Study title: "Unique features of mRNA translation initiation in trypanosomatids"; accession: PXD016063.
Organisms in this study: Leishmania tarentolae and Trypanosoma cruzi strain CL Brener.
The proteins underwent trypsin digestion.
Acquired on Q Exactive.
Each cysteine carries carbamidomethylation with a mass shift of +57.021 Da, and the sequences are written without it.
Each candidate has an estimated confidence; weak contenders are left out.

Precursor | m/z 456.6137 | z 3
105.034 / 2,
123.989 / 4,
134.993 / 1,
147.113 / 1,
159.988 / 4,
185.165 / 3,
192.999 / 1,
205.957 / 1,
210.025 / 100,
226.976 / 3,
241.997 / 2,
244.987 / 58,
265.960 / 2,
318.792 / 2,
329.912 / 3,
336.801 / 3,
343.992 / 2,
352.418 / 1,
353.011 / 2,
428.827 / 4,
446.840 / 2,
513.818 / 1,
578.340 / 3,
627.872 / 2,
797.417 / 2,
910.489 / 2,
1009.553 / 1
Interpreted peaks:
y1+ +K	147.113
y9++	513.818
y10++ +E	578.340
y11++ +V	627.872
a2+	185.165
Possible identities:
#1 LVELRAPTELVK (90%)
Elemental formula: C62H110N16O18
Theoretical neutral mass: 1366.8184 Da
Mass error: +0.6 ppm
Measured neutral mass: 1366.819 Da
Residues the ladder does not order: L4-V11